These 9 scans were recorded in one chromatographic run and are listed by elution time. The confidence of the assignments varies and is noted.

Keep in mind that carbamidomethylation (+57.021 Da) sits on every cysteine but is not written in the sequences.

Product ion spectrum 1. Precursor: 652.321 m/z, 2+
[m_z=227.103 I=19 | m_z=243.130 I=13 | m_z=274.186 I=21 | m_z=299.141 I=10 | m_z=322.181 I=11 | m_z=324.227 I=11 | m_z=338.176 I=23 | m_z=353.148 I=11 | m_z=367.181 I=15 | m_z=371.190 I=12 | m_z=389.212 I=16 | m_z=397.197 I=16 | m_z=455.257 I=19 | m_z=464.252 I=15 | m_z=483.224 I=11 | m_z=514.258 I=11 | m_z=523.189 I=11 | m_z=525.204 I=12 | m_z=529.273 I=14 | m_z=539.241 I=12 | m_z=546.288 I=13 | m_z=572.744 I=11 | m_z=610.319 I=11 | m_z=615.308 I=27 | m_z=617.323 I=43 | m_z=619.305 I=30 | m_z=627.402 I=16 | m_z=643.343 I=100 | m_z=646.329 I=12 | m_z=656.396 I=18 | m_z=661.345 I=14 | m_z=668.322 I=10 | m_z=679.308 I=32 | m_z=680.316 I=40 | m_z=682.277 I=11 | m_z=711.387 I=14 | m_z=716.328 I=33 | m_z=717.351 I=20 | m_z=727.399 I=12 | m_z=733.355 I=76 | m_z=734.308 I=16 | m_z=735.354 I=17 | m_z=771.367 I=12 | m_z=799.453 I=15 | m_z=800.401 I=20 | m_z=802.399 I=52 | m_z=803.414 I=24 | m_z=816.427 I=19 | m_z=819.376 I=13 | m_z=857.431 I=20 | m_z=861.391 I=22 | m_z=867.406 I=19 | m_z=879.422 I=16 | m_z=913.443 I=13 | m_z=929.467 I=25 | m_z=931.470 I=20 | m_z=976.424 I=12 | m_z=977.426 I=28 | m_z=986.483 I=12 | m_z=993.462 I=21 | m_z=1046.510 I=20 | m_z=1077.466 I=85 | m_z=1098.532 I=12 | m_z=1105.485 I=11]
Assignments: 274.186 = y2, 389.212 = y3, 539.241 = y9 2+, 617.323 = y5, 861.391 = y7, 976.424 = y8, 1077.466 = y9
Ranked matches:
#1 LLTDEDVEDVR (prob. 99%)

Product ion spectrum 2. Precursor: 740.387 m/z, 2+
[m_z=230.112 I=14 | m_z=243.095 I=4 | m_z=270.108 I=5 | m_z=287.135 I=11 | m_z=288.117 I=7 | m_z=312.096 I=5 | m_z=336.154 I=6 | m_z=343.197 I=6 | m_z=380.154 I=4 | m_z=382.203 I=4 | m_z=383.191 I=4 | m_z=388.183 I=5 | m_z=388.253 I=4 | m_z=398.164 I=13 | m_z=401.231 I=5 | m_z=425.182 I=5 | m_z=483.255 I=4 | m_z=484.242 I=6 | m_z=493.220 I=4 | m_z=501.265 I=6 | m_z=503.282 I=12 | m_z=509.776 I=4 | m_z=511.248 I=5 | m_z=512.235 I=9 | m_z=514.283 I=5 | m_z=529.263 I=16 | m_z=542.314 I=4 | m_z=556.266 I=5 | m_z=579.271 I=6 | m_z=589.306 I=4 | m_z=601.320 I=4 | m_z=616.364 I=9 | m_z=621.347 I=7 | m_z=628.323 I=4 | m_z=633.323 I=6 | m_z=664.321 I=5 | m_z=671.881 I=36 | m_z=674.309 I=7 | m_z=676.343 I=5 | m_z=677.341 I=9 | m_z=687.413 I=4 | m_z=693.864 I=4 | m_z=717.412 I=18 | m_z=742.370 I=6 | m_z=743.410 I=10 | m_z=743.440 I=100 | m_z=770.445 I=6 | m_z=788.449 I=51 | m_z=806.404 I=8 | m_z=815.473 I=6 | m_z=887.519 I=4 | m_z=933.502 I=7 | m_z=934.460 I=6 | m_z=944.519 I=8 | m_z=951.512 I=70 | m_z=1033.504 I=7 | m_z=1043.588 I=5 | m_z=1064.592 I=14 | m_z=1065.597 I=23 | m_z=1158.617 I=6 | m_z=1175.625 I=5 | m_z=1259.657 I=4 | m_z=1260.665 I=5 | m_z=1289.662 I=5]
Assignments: 270.108 = b3-H2O, 288.117 = b3, 336.154 = internal YAT, 343.197 = internal TQL, 388.253 = y3, 398.164 = b4-H2O, 501.265 = a5, 503.282 = y4, 511.248 = b5-H2O, 512.235 = b5-NH3, 529.263 = b5, 616.364 = y5, 674.309 = b6-H2O, 717.412 = y6, 770.445 = y7-H2O, 788.449 = y7, 933.502 = y8-H2O, 951.512 = y8, 1064.592 = y9, 1175.625 = y10-NH3
Ranked matches:
#1 GETQLYATIDLQK (prob. 99%)

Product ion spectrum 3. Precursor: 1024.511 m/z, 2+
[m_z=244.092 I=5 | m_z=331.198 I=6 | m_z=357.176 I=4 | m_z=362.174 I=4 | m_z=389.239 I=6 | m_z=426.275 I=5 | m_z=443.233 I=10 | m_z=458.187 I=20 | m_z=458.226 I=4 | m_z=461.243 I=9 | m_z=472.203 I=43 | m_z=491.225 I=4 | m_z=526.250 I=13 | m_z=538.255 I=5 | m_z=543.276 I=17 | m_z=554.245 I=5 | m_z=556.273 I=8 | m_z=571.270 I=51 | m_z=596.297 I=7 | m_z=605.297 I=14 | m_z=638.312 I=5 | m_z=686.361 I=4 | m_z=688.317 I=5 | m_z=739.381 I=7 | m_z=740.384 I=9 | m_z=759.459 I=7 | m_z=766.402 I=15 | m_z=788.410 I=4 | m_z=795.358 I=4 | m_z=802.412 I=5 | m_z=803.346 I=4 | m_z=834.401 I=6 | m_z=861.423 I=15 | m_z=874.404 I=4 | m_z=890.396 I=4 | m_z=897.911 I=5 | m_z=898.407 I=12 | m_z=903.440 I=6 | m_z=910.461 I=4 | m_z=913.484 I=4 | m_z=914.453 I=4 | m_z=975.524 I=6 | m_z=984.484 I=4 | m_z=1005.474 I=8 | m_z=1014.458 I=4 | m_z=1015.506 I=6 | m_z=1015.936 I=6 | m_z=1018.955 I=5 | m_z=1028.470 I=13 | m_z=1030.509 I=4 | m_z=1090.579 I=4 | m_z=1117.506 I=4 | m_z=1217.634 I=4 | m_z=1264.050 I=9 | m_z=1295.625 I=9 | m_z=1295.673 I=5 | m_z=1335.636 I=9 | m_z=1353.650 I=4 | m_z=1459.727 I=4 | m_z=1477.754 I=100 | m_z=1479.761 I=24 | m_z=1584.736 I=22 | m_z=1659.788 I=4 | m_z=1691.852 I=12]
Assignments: 244.092 = b2, 357.176 = b3, 389.239 = y3, 472.203 = b4, 543.276 = a5, 554.245 = b5-NH3, 571.270 = b5, 739.381 = y13 2+, 759.459 = y7, 975.524 = y9, 1015.506 = p-H2O 2+, 1217.634 = y11, 1459.727 = y13-H2O, 1477.754 = y13, 1659.788 = b15, 1691.852 = y15
Ranked matches:
#1 NEIDVPYQNDTAISVLEK (prob. 90%)

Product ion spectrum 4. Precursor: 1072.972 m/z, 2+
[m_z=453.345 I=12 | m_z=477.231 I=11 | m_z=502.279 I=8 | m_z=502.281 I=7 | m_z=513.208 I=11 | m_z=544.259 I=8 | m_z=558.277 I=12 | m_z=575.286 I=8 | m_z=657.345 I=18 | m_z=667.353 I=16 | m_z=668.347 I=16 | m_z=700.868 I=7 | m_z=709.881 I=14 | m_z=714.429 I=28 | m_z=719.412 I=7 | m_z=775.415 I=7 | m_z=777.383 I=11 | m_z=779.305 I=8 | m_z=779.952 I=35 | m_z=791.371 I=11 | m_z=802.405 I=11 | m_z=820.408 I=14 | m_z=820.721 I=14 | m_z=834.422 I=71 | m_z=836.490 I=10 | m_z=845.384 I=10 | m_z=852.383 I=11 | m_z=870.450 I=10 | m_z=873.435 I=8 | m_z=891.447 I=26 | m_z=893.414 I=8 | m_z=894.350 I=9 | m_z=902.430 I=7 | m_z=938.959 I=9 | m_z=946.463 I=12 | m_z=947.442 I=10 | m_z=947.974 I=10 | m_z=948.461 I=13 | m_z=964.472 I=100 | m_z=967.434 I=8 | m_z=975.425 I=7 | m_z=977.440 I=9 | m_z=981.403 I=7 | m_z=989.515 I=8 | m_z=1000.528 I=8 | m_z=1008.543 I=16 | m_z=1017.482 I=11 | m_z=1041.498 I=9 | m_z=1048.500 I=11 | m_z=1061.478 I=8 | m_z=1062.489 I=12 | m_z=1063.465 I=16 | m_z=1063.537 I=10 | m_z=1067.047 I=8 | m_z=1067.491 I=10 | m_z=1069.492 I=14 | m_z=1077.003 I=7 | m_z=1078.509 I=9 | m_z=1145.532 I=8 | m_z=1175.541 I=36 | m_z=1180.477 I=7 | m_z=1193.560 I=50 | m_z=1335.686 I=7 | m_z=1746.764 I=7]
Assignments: 513.208 = b5, 779.305 = y7, 845.384 = y16 2+, 852.383 = b8, 894.350 = y8, 1062.489 = b10-NH3, 1180.477 = y11, 1746.764 = y17
Ranked matches:
#1 DPWGGPLEINTADSATDDDR (prob. 90%)

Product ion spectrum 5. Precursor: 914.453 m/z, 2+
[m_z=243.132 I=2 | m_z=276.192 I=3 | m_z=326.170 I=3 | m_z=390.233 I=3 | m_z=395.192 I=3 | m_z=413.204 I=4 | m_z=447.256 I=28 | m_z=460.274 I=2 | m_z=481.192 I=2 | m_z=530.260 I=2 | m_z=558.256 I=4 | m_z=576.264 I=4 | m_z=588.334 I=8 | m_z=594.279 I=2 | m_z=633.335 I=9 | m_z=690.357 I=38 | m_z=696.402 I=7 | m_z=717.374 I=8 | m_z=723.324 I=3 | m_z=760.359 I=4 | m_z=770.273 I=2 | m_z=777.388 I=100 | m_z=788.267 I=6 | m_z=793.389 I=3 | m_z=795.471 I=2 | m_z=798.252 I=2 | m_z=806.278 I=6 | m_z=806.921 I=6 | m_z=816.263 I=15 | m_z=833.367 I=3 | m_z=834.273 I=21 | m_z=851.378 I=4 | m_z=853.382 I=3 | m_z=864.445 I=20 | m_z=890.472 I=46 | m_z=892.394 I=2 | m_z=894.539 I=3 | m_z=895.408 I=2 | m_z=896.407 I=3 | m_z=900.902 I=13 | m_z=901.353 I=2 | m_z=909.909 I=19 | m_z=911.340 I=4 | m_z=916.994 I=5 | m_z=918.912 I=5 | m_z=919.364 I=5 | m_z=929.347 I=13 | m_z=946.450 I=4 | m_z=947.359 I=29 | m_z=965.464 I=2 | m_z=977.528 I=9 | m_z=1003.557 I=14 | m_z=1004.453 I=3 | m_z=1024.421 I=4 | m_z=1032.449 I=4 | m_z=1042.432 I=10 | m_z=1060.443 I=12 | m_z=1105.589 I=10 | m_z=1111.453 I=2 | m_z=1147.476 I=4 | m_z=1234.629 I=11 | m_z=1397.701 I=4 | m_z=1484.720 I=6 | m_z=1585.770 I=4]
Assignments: 243.132 = b2, 326.170 = b3-H2O, 413.204 = b4-H2O, 460.274 = y4, 481.192 = internal TSYE, 576.264 = b5-H2O, 588.334 = y6, 594.279 = b5, 717.374 = y7, 723.324 = b6, 793.389 = y14 2+, 833.367 = b7-H2O, 851.378 = b7, 864.445 = y8, 946.450 = b8-H2O, 977.528 = y9, 1105.589 = y10, 1234.629 = y11, 1397.701 = y12, 1484.720 = y13, 1585.770 = y14
Ranked matches:
#1 ELTSYEQIFEGAELAK (prob. 99%)

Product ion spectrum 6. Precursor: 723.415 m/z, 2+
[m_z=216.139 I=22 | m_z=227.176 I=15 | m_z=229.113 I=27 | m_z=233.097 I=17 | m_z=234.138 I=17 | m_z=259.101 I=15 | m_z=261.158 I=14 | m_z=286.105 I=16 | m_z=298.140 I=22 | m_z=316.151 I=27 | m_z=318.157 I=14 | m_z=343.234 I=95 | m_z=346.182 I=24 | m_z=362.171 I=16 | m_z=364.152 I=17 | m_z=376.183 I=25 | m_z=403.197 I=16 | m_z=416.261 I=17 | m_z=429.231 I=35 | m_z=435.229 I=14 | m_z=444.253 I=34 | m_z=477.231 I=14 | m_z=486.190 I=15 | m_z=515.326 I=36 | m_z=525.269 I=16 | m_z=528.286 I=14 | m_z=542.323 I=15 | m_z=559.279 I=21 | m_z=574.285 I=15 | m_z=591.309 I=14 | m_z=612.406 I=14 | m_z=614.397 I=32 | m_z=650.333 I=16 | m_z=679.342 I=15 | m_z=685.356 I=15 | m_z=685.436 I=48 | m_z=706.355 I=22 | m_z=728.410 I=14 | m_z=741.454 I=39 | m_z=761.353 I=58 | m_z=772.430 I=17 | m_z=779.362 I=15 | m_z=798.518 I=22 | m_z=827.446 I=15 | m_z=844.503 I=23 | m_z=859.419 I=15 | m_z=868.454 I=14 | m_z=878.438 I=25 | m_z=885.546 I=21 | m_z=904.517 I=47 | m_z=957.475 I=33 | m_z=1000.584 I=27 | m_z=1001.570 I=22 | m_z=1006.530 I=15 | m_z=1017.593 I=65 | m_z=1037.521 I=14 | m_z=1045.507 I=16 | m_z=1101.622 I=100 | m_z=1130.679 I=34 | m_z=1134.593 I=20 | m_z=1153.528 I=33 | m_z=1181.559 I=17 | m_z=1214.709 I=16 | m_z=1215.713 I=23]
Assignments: 298.140 = b3-H2O, 316.151 = b3, 343.234 = y3, 364.152 = internal YEA, 429.231 = b4, 444.253 = y8-NH3 2+, 477.231 = internal LYEA, 542.323 = b5, 612.406 = y6, 741.454 = y7, 904.517 = y8, 1000.584 = y9-NH3, 1017.593 = y9, 1130.679 = y10
Ranked matches:
#1 DSILLYEAVVPVK (prob. 99%)

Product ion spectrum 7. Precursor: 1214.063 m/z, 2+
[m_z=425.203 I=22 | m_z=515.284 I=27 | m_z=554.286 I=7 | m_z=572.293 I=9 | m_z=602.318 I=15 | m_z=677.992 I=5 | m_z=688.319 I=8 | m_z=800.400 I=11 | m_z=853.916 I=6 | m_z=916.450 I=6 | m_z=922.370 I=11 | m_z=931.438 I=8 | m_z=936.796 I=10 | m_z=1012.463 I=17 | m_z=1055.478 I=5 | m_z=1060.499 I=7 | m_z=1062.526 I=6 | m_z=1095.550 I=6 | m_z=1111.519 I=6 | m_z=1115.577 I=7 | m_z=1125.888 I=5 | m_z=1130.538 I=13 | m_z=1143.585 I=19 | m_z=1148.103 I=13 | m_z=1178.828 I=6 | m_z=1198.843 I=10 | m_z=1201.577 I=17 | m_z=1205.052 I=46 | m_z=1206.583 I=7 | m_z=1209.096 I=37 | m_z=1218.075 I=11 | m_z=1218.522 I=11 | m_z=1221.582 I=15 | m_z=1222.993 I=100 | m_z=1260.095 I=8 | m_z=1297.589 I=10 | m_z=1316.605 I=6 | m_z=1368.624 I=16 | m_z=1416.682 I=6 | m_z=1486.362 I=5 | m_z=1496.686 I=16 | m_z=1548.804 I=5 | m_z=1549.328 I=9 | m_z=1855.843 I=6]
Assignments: 425.203 = y3, 554.286 = b5-H2O, 572.293 = b5, 800.400 = b7, 931.438 = b8, 1012.463 = y9, 1111.519 = y10, 1130.538 = b10, 1201.577 = b11, 1205.052 = p-H2O 2+, 1297.589 = y12, 1316.605 = b12, 1368.624 = y13, 1496.686 = y14, 1855.843 = y17
Ranked matches:
#1 ESEILDLMQAADVDNSGTIDYK (prob. 90%)

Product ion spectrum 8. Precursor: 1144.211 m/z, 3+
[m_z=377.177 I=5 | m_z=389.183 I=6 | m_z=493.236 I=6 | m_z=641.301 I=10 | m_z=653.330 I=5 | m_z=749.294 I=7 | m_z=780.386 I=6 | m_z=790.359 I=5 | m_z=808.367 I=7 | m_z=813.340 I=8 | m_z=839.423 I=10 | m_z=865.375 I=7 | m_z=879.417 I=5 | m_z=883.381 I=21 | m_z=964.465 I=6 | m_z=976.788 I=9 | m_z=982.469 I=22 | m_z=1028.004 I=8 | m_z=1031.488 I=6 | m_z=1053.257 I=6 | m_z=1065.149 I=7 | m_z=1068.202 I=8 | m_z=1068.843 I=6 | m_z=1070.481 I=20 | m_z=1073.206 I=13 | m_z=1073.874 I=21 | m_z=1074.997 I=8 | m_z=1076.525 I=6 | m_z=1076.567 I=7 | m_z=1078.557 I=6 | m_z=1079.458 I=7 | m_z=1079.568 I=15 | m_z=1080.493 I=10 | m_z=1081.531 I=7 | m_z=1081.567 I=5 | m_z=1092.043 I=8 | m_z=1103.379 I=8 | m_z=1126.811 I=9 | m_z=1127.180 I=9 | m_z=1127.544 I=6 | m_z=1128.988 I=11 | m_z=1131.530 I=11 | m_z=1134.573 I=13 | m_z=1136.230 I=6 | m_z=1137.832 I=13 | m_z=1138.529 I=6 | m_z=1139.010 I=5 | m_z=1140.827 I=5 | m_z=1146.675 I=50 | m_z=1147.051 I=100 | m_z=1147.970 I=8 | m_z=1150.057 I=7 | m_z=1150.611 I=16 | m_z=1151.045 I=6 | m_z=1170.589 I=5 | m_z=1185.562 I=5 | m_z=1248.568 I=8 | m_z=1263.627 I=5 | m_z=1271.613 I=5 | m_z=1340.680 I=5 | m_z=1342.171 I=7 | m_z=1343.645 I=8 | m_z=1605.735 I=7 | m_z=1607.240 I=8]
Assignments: 389.183 = y4-NH3, 493.236 = y5, 749.294 = b8, 839.423 = y16-H2O 2+, 1028.004 = y20 2+, 1081.567 = y10, 1092.043 = y21 2+, 1138.529 = p-NH3 3+, 1248.568 = b13
Ranked matches:
#1 TEDSGTSATLEGVQQSSGTSGQQLLQSLFSGSSR (prob. 60%)
#2 another sequence or form (prob. 40%)

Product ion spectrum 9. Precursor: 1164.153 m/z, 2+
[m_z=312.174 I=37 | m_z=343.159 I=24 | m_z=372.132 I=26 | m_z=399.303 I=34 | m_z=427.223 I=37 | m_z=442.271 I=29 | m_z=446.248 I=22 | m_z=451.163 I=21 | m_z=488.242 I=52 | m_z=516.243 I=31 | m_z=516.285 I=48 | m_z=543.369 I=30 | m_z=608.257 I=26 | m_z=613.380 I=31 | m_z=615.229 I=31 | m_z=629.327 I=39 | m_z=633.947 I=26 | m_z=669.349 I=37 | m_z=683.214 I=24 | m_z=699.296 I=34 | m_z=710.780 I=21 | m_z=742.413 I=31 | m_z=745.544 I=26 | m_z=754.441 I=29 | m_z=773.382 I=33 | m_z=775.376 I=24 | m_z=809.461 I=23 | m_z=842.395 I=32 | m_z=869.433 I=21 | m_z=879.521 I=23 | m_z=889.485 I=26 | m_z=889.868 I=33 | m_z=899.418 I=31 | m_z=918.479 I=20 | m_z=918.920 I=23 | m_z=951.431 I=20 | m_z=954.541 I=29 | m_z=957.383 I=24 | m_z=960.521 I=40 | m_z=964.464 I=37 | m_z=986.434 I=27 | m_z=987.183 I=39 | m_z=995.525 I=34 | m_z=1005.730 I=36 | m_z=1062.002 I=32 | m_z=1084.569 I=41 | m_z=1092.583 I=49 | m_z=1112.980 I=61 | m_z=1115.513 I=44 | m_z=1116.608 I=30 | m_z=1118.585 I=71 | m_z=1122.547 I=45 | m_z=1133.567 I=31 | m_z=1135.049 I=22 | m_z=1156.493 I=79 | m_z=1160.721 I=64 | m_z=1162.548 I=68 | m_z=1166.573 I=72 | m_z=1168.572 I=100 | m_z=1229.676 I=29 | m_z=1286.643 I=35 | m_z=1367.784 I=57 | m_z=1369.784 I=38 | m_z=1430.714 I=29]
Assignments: 516.243 = b4, 629.327 = b5, 742.413 = b6, 889.485 = b7, 960.521 = b8, 1367.784 = y12
Ranked matches:
#1 DLTWILFAPNLVVLLIEDSR (prob. 90%)

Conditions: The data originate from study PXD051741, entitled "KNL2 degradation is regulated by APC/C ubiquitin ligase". Organism of origin: Arabidopsis thaliana. Sample details: extract: IgG bead affinity purification, in-gel tryptic digest. Cleaved with trypsin. Spectra from maXis.